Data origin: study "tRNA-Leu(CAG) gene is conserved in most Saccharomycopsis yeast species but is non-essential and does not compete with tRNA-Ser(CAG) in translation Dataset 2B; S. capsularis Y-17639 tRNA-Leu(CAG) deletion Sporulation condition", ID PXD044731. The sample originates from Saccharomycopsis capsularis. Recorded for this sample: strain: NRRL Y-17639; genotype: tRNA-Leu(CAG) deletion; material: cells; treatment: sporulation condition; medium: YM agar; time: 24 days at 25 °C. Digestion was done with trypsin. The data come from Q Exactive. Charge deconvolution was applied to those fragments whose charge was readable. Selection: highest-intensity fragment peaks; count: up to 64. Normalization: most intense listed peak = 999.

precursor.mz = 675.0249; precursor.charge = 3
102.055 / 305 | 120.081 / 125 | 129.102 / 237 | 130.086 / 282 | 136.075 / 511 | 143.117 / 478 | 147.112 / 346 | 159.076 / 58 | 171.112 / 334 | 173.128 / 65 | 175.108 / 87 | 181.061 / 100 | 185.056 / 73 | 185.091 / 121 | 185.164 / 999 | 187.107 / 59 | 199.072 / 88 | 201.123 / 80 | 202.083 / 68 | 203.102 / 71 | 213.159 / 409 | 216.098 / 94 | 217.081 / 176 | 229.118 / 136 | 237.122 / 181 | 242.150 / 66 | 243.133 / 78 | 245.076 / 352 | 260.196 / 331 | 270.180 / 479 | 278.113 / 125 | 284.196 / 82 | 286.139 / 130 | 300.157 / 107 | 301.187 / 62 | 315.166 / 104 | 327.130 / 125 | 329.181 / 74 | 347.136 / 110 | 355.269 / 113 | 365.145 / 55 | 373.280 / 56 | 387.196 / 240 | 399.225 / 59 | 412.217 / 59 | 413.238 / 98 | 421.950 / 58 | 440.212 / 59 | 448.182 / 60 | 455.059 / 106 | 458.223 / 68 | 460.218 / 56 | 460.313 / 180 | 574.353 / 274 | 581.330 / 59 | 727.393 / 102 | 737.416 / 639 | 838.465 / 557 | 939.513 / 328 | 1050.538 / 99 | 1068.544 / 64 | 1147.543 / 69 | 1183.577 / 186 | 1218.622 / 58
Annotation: 147.112 is y(1) +K, 260.196 is y(2) +L, 373.280 is y(3) +I, 460.313 is y(4) +S, 574.353 is y(5) +N, 737.416 is y(6) +Y, 838.465 is y(7) +T, 939.513 is y(8) +T, 1068.544 is y(9) +E, 1183.577 is y(10) +D, 213.159 is b(2) +VL, 270.180 is b(3) +G, 727.393 is b(8), 129.102 is y(1)-H2O, 130.086 is y(1)-NH3, 355.269 is y(3)-H2O, 1050.538 is y(9)-H2O, 581.330 is b(6)-H2O, 185.164 is a(2), 143.117 is int. LG-CO, 159.076 is int. SA, 171.112 is int. LG, 173.128 is int. SI-CO, 175.108 is int. TT-CO, 185.091 is int. TT-H2O, 199.072 is int. ES-H2O, 201.123 is int. SI, 202.083 is int. NS, 203.102 is int. TT, 216.098 is int. SAG, 217.081 is int. ES, 229.118 is int. ID, 242.150 is int. AGI, 243.133 is int. LE, 245.076 is int. DE, 278.113 is int. YN, 284.196 is int. LGL, 286.139 is int. GID, 300.157 is int. GLE, 315.166 is int. NSI, 329.181 is int. SAGI, 347.136 is int. YNS-H2O, 365.145 is int. YNS, 413.238 is int. LGLE, 102.055 is Imm-E, 136.075 is Imm-Y
What it could be: {"VLGLESAGIDETTYNSILK": "very strong"}
Molecular formula: C89H147N21O32 | Calculated mass: 2022.0521 Da | Precursor error: +0.4 ppm | Cleavages seen: 13 of 18 | From protein: Actin (act1, Q9P3W8)